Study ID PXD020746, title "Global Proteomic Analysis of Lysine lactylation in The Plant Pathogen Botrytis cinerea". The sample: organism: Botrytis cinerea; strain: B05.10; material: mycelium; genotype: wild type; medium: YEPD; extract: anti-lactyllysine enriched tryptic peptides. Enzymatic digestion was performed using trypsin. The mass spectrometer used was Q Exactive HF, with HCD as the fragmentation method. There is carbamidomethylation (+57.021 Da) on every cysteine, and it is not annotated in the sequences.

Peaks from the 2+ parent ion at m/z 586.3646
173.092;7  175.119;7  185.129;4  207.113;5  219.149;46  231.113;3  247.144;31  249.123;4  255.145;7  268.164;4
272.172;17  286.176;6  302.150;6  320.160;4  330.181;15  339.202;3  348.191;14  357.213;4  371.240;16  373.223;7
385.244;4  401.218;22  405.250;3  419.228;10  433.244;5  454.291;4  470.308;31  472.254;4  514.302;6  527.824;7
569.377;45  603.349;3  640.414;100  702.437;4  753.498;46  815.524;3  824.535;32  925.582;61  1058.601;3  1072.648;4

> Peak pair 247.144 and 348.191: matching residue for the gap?
The peaks are 101.047 apart, matching threonine (T) with residue mass 101.048.

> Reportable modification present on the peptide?
No, there is none to report.

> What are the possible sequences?
1. VFTAIAVVVPR - 99%

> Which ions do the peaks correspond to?
173.092 internal TA, 175.119 y1, 185.129 internal AI, 219.149 a2, 231.113 internal FT-H2O, 247.144 b2, 249.123 internal FT, 255.145 y2-NH3, 268.164 internal TAI-H2O, 272.172 y2, 286.176 internal TAI, 302.150 internal FTA-H2O, 320.160 internal FTA, 330.181 b3-H2O, 348.191 b3, 357.213 internal TAIA, 371.240 y3, 401.218 b4-H2O, 419.228 b4, 433.244 internal FTAI, 454.291 y9-H2O^2+, 470.308 y4, 514.302 b5-H2O, 527.824 y10-H2O^2+, 569.377 y5, 603.349 b6, 640.414 y6, 753.498 y7, 824.535 y8, 925.582 y9, 1072.648 y10

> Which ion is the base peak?
m/z 640.414: y6, the last 6 residues (AVVVPR), charge 1+.